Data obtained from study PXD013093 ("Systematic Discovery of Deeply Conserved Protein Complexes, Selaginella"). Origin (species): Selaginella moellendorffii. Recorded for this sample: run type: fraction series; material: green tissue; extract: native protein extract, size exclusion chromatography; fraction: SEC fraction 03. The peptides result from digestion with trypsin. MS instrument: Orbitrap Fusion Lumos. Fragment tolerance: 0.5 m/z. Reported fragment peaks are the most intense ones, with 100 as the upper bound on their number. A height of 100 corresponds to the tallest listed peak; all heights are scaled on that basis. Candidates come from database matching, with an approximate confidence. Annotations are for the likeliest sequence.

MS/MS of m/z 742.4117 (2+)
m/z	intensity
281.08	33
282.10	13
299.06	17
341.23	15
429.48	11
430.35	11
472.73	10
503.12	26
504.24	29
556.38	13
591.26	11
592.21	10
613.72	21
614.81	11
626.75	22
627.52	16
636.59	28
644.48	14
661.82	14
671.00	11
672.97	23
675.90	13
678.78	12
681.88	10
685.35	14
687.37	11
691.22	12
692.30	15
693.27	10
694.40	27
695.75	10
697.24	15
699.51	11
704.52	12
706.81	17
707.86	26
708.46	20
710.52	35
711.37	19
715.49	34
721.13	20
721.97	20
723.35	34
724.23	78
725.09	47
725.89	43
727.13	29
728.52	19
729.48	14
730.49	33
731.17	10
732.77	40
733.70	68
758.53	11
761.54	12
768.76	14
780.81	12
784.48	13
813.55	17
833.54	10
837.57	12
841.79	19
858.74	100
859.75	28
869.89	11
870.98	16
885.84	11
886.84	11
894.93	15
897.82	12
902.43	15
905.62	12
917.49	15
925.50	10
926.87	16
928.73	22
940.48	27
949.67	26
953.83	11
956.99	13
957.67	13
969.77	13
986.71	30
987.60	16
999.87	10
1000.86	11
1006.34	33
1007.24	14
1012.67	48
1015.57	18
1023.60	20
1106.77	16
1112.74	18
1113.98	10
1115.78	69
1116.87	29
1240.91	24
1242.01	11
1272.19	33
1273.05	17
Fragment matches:
- 636.59: y11++
- 723.35: b7
- 733.70: precursor-H2O++
- 761.54: y6
- 858.74: y7
- 859.75: y7 isotope
- 986.71: y8
- 987.60: y8 isotope
- 1112.74: b10
- 1115.78: y9
- 1116.87: y9 isotope
- 1240.91: b11
- 1242.01: b11 isotope
Sequence: LVGVEQPFELQPK [near certain]
Modifications: none
Calculated monoisotopic mass: 1482.8082 Da
Mass error: +0.4 ppm
Share of listed intensity explained: 22%
Bonds covered: 7 of 12